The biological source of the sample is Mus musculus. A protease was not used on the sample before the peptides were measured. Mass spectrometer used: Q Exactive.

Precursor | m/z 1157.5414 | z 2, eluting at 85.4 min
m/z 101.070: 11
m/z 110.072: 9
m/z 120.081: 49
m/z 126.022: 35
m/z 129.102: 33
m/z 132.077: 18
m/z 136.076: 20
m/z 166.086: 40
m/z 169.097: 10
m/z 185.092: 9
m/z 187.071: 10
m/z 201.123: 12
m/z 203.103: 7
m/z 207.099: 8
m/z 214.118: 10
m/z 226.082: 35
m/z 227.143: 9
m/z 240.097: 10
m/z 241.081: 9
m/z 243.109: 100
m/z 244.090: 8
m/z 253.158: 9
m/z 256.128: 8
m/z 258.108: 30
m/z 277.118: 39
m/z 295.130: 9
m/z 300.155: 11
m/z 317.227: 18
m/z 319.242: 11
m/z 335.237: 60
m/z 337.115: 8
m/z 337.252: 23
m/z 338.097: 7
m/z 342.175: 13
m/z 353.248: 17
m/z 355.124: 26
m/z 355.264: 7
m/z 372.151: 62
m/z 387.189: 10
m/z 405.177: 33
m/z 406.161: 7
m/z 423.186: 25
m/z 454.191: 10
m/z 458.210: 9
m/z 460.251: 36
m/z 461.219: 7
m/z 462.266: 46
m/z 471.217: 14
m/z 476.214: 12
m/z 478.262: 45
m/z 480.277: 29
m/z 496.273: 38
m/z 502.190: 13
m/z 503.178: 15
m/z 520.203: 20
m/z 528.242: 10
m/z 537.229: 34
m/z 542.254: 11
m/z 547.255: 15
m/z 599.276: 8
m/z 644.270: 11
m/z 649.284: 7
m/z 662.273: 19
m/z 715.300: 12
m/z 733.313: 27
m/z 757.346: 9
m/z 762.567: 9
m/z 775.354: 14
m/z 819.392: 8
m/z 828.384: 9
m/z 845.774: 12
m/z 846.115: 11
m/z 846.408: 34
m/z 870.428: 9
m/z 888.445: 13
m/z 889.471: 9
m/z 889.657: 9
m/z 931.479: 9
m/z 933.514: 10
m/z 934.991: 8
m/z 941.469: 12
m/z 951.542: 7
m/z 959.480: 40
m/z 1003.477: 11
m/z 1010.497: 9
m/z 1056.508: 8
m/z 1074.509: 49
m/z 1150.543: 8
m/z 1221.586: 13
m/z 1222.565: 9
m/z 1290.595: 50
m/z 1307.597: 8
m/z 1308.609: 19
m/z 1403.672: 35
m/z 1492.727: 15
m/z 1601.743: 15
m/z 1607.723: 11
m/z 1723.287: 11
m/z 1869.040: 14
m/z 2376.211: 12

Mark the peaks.
166.086	y1
295.130	y2
423.186	y3
537.229	y4
169.097	b2
256.128	b3
476.214	b5
547.255	b6
733.313	b8
846.408	b9
959.480	b10
1074.509	b11
1221.586	b12
1308.609	b13
1492.727	b15
277.118	y2-H2O
405.177	y3-H2O
406.161	y3-NH3
520.203	y4-NH3
1222.565	y11-H2O
715.300	b8-H2O
828.384	b9-H2O
941.469	b10-H2O
1056.508	b11-H2O
1290.595	b13-H2O
1403.672	b14-H2O
240.097	int(AGE-H2O)
258.108	int(AGE)
300.155	int(GEL)
342.175	int(VNQ)
372.151	int(NQE)
387.189	int(SLAD)
471.217	int(VNQE)
101.070	imm Q
120.081	imm F
136.076	imm Y

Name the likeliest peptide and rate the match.
APSYGAGELLDFSLADAVNQEF (fairly confident)

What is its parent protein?
Desmin (Des, P31001), residues 79 to 100.

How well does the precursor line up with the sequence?
Theory gives m/z 1157.5473; the error is then -5.1 ppm.

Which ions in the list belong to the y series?
y1, y2, y3 and y4.

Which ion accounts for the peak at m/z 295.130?
m/z 295.130 is y2: the last 2 residues (EF), charge 1+.